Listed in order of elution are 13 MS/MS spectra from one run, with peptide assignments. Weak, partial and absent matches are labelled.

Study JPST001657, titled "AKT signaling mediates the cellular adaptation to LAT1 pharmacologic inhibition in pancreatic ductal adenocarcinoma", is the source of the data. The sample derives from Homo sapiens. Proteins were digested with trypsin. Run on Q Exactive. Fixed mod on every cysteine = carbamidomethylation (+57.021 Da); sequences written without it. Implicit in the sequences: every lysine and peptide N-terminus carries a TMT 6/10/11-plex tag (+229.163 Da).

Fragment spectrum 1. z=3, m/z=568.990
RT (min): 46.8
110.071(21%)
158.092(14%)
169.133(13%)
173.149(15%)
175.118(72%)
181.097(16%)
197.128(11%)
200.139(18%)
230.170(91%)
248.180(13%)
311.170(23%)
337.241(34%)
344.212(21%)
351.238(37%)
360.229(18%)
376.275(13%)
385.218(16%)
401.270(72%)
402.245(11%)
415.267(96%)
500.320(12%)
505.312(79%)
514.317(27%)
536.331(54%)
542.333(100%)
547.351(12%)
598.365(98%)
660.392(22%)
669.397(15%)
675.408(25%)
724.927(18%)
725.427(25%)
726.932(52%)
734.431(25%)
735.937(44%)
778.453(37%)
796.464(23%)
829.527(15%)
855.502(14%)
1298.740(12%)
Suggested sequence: NKQPT[Phospho]PVNIR (0.99)
Chemical formula: C66[13C]8H128N19[15N]2O22P | Neutral mass: 1703.948 Da
Ions assigned: 158.09 y1-NH3, 169.13 int PV-CO, 175.12 y1, 197.13 int PV, 230.17 tag ion, 311.17 int PVN, 344.21 b1, 351.24 b2++, 385.22 y3-NH3, 402.25 y3, 415.27 b3++, 505.31 b5-H3PO4++, 536.33 parent-H3PO4+++, 598.37 y5, 660.39 b8-H3PO4++, 778.45 y7-H3PO4, 829.53 b3

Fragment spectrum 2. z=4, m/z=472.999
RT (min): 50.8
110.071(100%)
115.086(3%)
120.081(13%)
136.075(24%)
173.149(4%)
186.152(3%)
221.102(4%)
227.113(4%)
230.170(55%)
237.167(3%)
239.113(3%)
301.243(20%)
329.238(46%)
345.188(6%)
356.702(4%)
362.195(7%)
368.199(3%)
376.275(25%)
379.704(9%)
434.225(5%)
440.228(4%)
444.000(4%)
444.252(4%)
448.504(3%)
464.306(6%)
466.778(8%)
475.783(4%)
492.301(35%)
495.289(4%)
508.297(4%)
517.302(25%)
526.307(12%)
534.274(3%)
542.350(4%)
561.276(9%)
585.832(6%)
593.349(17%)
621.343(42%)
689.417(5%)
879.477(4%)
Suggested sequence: VYEHTSRFS[Phospho]PK (0.90); else VYEHTS[Phospho]RFSPK (0.05)
Localization is not certain.
Chemical formula: C77[13C]8H132N19[15N]2O25P | Neutral mass: 1887.967 Da
Ions assigned (first sequence): 110.07 Imm-H, 120.08 Imm-F, 136.08 Imm-Y, 221.10 int HT-H2O, 230.17 tag ion, 237.17 y2++, 239.11 int HT, 301.24 a1, 329.24 b1, 345.19 int TSR, 368.20 b7+++, 376.28 y1, 379.70 b4++, 448.50 parent-H3PO4++++, 464.31 a2, 466.78 y6-H3PO4++, 492.30 b2, 517.30 y7-H3PO4++, 542.35 y3-H3PO4, 585.83 y8-H3PO4++, 593.35 a3, 621.34 b3, 689.42 y4-H3PO4

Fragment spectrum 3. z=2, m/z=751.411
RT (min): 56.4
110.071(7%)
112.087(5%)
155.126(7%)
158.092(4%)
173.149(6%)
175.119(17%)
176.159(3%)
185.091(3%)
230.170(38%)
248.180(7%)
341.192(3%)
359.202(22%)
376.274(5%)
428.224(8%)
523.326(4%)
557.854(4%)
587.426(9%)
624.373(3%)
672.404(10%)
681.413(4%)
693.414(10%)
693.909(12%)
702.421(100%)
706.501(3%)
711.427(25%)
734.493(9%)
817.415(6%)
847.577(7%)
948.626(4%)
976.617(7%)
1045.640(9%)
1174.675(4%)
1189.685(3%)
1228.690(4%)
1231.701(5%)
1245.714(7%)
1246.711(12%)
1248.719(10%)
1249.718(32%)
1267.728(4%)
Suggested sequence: KFLES[Phospho]PSR (0.99)
Chemical formula: C59[13C]8H111N14[15N]2O20P | Neutral mass: 1500.807 Da
Ions assigned: 112.09 Imm-R-NH3, 158.09 y1-NH3, 175.12 y1, 185.09 int PS, 230.17 tag ion, 341.19 y3-H2O, 359.20 y3, 428.22 y4-H3PO4, 523.33 b5-H3PO4++, 587.43 b1, 702.42 parent-H3PO4++, 706.50 a2, 734.49 b2, 817.42 y7-H3PO4, 847.58 b3, 948.63 a4, 976.62 b4, 1045.64 b5-H3PO4

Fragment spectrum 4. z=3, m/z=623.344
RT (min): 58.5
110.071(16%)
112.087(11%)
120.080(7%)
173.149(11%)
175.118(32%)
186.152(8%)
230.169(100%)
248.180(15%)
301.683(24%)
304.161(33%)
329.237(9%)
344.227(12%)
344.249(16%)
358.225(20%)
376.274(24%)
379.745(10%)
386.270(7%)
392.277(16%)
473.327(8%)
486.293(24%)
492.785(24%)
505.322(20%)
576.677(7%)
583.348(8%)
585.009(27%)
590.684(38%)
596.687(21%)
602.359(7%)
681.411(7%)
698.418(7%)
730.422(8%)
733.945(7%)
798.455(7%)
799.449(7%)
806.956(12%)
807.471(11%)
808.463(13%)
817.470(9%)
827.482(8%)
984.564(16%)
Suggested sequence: RFS[Phospho]LAPPKEER (0.99)
Chemical formula: C75[13C]8H137N20[15N]2O24P | Neutral mass: 1867.010 Da
Ions assigned: 112.09 Imm-R-NH3, 120.08 Imm-F, 175.12 y1, 230.17 tag ion, 301.68 b3-H3PO4++, 304.16 y2, 358.23 b4-H3PO4++, 386.27 b1, 492.79 y6++, 590.68 parent-H3PO4+++, 602.36 b3-H3PO4, 681.41 int PPKE, 733.95 b9-H3PO4++, 984.56 y6

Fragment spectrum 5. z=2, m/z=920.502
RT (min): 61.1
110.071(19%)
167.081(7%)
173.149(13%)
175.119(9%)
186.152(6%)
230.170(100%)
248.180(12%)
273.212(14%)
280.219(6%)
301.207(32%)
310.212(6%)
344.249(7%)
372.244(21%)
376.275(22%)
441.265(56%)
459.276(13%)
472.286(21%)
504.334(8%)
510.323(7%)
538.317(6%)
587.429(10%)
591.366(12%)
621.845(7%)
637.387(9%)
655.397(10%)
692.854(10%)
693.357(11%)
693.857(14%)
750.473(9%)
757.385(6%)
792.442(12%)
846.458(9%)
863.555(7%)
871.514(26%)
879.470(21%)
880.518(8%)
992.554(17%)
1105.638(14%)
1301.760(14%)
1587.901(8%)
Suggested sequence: AAS[Phospho]PVLLSSNSQK (0.99)
Chemical formula: C71[13C]8H137N18[15N]2O27P | Neutral mass: 1838.989 Da
Ions assigned: 230.17 tag ion, 273.21 a1, 301.21 b1, 310.21 int PVL, 344.25 a2, 372.24 b2, 376.28 y1, 441.27 b3-H3PO4, 504.33 y2, 538.32 b4-H3PO4, 591.37 y3, 637.39 b5-H3PO4, 750.47 b6-H3PO4, 792.44 y5, 863.56 b7-H3PO4, 871.51 parent-H3PO4++, 879.47 y6, 992.55 y7, 1105.64 y8, 1301.76 y10

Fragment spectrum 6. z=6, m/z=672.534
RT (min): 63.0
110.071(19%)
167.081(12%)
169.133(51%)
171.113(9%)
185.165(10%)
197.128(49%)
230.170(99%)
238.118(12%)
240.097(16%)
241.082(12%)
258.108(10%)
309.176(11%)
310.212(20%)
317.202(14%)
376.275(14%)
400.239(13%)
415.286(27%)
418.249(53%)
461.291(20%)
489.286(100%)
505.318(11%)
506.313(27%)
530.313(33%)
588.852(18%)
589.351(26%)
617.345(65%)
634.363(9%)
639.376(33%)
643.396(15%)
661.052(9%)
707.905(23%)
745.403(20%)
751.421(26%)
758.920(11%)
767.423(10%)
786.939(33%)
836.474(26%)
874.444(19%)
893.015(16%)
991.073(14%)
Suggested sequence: STAQQELDGKPAS[Phospho]PTPVIVASHTANKEEK (0.55); else STAQQELDGKPASPT[Phospho]PVIVASHTANKEEK (0.40)
Localization is not certain.
Neutral mass: 4029.160 Da
Ions assigned (first sequence): 110.07 Imm-H, 169.13 int PV-CO, 171.11 int VA, 197.13 int PV, 230.17 tag ion, 240.10 int QE-H2O, 258.11 int QE, 310.21 int PVI, 317.20 b1, 376.28 y1, 400.24 b2-H2O, 415.29 int GK, 418.25 b2, 461.29 a3, 489.29 b3, 505.32 y2, 530.31 int DGK, 588.85 y6++, 589.35 a4, 617.35 b4, 634.36 y3, 639.38 y7++, 643.40 int LDGK, 661.05 y14+++, 707.91 y8++, 745.40 b5, 751.42 y9++, 758.92 b10++, 786.94 y10++, 836.47 y11++, 874.44 b6, 893.02 y12++, 991.07 y14++

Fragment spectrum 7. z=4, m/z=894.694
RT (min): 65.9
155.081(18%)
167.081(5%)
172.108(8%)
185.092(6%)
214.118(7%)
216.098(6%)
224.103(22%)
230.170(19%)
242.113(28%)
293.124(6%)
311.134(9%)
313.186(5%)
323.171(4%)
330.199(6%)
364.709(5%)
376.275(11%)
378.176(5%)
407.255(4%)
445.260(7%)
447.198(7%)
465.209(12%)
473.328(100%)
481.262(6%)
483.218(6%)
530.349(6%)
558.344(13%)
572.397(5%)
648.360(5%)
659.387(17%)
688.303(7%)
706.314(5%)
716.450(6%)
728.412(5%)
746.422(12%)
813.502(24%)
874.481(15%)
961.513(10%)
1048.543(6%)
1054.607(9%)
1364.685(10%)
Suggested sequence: TNLTSQSSTTNLPGS[Phospho]PGSPGSPGSPGSPGSVPK (0.30); else TNLTSQSSTTNLPGSPGS[Phospho]PGSPGSPGSPGSVPK (0.30); else TNLTSQSSTTNLPGSPGSPGS[Phospho]PGSPGSPGSVPK (0.25); else something unlisted (0.15)
Localization is not certain.
Neutral mass: 3574.747 Da
Ions assigned (first sequence): 155.08 int PG, 167.08 int SP-H2O, 185.09 int SP, 216.10 int SQ, 224.10 int PGS-H2O, 230.17 tag ion, 242.11 int PGS, 376.28 y1, 407.26 y6++, 445.26 b2, 473.33 y2, 483.22 int PGSPGS, 530.35 a3, 558.34 b3, 572.40 y3, 648.36 y12++, 659.39 b4, 716.45 y5, 728.41 b5-H2O, 746.42 b5, 813.50 y6, 874.48 b6, 961.51 b7, 1048.54 b8, 1054.61 y9, 1364.69 b11

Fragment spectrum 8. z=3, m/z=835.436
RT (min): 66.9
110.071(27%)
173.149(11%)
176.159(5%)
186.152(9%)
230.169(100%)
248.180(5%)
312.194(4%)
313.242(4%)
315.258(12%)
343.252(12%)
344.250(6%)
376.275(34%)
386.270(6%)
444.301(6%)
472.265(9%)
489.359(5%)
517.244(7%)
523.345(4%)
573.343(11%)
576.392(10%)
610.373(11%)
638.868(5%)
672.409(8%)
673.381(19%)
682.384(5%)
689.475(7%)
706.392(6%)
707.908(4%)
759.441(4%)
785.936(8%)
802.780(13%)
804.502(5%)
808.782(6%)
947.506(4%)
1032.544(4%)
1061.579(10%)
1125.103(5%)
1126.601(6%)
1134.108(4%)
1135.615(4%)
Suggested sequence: ITEVSCKS[Phospho]PQPESFK (0.90)
Chemical formula: C99[13C]12H182N22[15N]3O35PS | Neutral mass: 2503.286 Da
Ions assigned: 230.17 tag ion, 315.26 a1, 343.25 b1, 376.28 y1, 444.30 b2, 523.35 y2, 573.34 b3, 610.37 y3, 638.87 b7++, 672.41 b4, 673.38 b8-H3PO4++, 759.44 b5, 785.94 b10-H3PO4++, 802.78 parent-H3PO4+++, 947.51 y6-NH3, 1032.54 y14-H3PO4++, 1061.58 y7

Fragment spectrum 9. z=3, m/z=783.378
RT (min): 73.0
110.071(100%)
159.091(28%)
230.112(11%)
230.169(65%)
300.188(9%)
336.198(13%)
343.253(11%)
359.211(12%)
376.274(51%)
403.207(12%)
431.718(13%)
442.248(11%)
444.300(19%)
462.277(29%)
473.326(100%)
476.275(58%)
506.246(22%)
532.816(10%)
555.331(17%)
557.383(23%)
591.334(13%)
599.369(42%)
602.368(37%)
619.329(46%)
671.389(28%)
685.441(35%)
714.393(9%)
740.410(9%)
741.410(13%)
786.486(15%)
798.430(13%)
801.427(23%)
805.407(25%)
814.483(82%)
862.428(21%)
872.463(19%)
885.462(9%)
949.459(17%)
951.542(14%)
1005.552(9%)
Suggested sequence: EM[Oxidation]LWGSSTQLASDGS[Phospho]PK (0.99)
Chemical formula: C92[13C]8H161N22[15N]2O36PS | Neutral mass: 2347.112 Da
Ions assigned: 159.09 Imm-W, 230.17 tag ion, 300.19 y4-H3PO4++, 359.21 b1, 376.27 y1, 442.25 b2-CH4SO, 473.33 y2, 506.25 b2, 555.33 b3-CH4SO, 591.33 a3, 599.37 y4-H3PO4, 619.33 b3, 714.39 y5-H3PO4, 741.41 b4-CH4SO, 798.43 b5-CH4SO, 801.43 y6-H3PO4, 805.41 b4, 862.43 b5, 872.46 y7-H3PO4, 885.46 b6-CH4SO, 949.46 b6

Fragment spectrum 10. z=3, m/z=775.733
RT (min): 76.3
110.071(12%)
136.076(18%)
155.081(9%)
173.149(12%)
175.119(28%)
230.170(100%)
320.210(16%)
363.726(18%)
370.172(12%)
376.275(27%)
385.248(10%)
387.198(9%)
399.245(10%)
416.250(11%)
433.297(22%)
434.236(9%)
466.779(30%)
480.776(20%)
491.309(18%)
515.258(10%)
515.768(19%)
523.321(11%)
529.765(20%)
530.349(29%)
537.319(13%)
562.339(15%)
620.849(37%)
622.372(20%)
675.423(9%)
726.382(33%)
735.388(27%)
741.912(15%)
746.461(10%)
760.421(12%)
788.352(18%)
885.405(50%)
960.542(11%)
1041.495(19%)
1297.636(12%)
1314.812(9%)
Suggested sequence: ARLS[Phospho]SAYLLGVPGSEQPDR (0.85); else ARLSS[Phospho]AYLLGVPGSEQPDR (0.10)
Localization is not certain.
Chemical formula: C95[13C]4H163N27[15N]O34P | Neutral mass: 2324.177 Da
Ions assigned (first sequence): 136.08 Imm-Y, 175.12 y1, 230.17 tag ion, 320.21 b4-H3PO4++, 363.73 b5-H3PO4++, 370.17 y3-NH3, 387.20 y3, 399.25 b6-H3PO4++, 480.78 b7-H3PO4++, 515.26 y4, 529.77 b7++, 537.32 b8-H3PO4++, 622.37 b10-H3PO4++, 760.42 b12-H2O++, 788.35 y7, 885.41 y8, 960.54 b7-H3PO4, 1041.50 y10

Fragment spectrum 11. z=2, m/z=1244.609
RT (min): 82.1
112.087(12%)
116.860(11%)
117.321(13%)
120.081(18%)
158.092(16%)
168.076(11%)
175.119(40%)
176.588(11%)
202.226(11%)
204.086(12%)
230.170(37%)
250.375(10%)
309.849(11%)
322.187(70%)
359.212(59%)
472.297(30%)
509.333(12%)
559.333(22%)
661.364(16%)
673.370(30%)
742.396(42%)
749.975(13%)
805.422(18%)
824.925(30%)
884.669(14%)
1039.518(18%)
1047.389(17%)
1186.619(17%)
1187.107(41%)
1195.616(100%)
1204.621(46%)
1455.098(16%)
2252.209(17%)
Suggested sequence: ELSNS[Phospho]PLRENSFGSPLEFR (0.99)
Chemical formula: C103[13C]4H168N28[15N]O37P | Neutral mass: 2487.203 Da
Ions assigned: 112.09 Imm-R-NH3, 120.08 Imm-F, 158.09 y1-NH3, 175.12 y1, 230.17 tag ion, 322.19 y2, 359.21 b1, 472.30 b2, 559.33 b3, 661.36 y5, 673.37 b4, 742.40 b5-H3PO4, 805.42 y7, 824.93 y14++, 1039.52 y9, 1195.62 parent-H3PO4++

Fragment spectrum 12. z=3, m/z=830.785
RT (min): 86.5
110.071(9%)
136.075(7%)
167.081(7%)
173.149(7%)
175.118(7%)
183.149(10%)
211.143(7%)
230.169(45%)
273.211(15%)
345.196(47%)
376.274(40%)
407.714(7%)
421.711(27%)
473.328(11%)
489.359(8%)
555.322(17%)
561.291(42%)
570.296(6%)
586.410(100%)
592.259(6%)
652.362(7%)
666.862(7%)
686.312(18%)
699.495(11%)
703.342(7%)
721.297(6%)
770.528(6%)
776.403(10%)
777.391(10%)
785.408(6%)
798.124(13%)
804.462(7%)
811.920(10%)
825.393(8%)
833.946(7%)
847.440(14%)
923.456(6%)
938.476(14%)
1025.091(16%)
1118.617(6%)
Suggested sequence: DPEDRIPS[Phospho]PLGYAAIPIK (0.99)
Chemical formula: C105[13C]8H183N24[15N]2O34P | Neutral mass: 2489.333 Da
Ions assigned: 136.08 Imm-Y, 183.15 int IP-CO, 211.14 int IP, 230.17 tag ion, 345.20 b1, 376.27 y1, 421.71 b5++, 489.36 y2, 561.29 b8-H3PO4++, 586.41 y3, 686.31 b4, 699.50 y4, 770.53 y5, 776.40 b12-H3PO4++, 798.12 parent-H3PO4+++, 811.92 b13-H3PO4++, 825.39 b12++, 847.44 b14-H3PO4++, 938.48 b6-NH3

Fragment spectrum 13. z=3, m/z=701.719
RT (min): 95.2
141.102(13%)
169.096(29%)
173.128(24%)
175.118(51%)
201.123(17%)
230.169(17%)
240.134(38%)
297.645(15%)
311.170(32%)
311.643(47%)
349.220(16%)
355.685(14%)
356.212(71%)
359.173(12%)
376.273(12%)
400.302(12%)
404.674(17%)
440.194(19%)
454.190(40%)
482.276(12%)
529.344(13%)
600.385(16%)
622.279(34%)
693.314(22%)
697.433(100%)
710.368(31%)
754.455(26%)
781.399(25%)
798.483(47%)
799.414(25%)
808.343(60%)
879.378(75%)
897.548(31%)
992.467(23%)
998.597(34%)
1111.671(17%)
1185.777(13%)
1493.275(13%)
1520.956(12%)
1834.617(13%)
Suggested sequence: GS[Phospho]PAADAILTVTPAAAVLR (0.99)
Chemical formula: C87[13C]4H157N23[15N]O30P | Neutral mass: 2102.135 Da
Ions assigned: 141.10 int PA-CO, 169.10 int PA, 173.13 int TV-CO, 175.12 y1, 201.12 int TV, 230.17 tag ion, 240.13 int PAA, 311.17 int PAAA, 349.22 y7++, 356.21 b2-H3PO4, 454.19 b2, 529.34 y5, 600.39 y6, 622.28 b4, 693.31 b5, 697.43 y7, 710.37 b6-H3PO4, 781.40 b7-H3PO4, 798.48 y8, 808.34 b6, 879.38 b7, 897.55 y9, 992.47 b8, 998.60 y10, 1111.67 y11